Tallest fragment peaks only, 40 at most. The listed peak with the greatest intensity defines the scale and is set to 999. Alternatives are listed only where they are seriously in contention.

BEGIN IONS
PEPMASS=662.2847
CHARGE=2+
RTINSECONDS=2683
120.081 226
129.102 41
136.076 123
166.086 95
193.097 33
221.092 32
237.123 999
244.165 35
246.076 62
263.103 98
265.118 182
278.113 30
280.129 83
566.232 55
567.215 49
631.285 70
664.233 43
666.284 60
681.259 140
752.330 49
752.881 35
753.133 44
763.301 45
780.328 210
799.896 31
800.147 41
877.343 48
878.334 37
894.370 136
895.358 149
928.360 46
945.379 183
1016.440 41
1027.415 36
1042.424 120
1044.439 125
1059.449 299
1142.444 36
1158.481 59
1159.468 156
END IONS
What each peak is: 166.09 y1 | 280.13 y2 | 631.29 y5 | 1059.45 y9 | 265.12 b2 | 1044.44 b9 | 1158.48 b10 | 263.10 y2-NH3 | 1042.42 y9-NH3 | 1027.42 b9-NH3 | 237.12 a2 | 1016.44 a9 | 278.11 int. YN | 120.08 immonium F | 136.08 immonium Y
Assignment: TYNGQEHDVNF (0.99)
PTMs: none
Bond coverage: 4 of 10
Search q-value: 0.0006
Organism: Homo sapiens
Observed mass: 1322.555 Da

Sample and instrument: The sample was prepared from Homo sapiens. Recorded for this sample: extract: HLA-I bound peptides (immunoprecipitation). Keep in mind that nobody digested this sample with a protease before measuring it. Fragmentation was carried out by HCD, with Orbitrap Fusion Lumos as the instrument.